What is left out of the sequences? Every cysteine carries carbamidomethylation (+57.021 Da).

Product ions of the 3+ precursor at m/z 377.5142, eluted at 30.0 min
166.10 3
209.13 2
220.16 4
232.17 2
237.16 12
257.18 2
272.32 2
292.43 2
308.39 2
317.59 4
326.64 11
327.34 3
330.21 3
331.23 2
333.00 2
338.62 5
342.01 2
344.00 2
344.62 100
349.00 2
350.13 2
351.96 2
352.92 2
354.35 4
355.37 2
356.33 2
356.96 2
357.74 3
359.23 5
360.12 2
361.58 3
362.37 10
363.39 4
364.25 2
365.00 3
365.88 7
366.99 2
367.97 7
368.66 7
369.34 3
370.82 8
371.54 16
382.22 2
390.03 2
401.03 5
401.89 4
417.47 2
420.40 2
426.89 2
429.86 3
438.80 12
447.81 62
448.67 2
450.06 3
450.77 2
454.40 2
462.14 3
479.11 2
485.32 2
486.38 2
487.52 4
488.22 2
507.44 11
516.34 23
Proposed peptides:
  VHIEIGPDGR and a calcium ion in place of two protons (+37.947 Da), position not fixed by the fragments 80%
Measured neutral mass: 1129.521 Da
Matched peaks:
y2 232.17
y6++ 326.64
y8++ 447.81
y9++ 516.34
y9+++ 344.62
b2 237.16
b3 350.13
y8-H2O++ 438.80
y9-H2O++ 507.44
precursor-H2O+++ 371.54

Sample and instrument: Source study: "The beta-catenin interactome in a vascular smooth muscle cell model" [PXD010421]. Sampled organism(s): Rattus norvegicus. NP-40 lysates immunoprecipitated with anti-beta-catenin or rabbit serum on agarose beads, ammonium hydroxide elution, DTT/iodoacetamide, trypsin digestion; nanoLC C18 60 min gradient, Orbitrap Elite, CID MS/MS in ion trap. The sample: strain: A10 (ATCC CRL-1476); material: aortic vascular smooth muscle cells; medium: high glucose DMEM with 10% fetal bovine serum; treatment: rabbit serum control pull-down; extract: immunoprecipitate eluate. Proteins were proteolysed with trypsin. Peptides were fragmented with CID and the spectra were recorded on LTQ Orbitrap Elite. Fragments were measured at unit resolution, so match them within 0.5 m/z.